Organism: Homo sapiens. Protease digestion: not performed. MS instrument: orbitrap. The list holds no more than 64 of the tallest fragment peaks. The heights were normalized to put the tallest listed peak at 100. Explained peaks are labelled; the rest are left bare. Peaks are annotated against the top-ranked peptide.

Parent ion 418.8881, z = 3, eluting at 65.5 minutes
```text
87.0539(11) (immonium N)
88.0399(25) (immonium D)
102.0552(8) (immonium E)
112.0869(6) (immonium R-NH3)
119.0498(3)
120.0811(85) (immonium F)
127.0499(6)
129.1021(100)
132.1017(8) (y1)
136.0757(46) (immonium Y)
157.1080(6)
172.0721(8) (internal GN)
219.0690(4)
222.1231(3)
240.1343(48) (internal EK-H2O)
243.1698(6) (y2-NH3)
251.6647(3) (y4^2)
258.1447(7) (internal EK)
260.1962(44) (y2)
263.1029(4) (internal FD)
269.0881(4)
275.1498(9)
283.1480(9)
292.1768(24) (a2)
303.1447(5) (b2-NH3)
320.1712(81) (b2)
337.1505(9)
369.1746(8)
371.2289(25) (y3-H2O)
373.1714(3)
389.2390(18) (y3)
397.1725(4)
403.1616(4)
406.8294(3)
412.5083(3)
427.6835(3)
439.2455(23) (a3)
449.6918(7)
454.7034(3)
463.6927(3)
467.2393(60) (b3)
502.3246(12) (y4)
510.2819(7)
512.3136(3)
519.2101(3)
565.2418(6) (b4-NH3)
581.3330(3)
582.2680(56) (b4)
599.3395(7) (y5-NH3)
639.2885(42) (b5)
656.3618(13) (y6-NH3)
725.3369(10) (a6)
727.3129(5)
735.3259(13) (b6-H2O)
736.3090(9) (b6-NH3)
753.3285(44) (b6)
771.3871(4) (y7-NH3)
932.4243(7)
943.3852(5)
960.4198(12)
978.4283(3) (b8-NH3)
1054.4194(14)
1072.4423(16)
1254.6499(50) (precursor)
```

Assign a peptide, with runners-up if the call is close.
- RYFDGNLEKL (prob. 0.99)

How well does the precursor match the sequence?
Since the calculated m/z is 418.8874, the error works out to +1.6 ppm.

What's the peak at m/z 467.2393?
That peak, m/z 467.2393, is b3: the first 3 residues (RYF), charge 1+.

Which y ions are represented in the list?
y1, y2, y3 and y4.

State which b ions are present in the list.
b2, b3, b4, b5 and b6.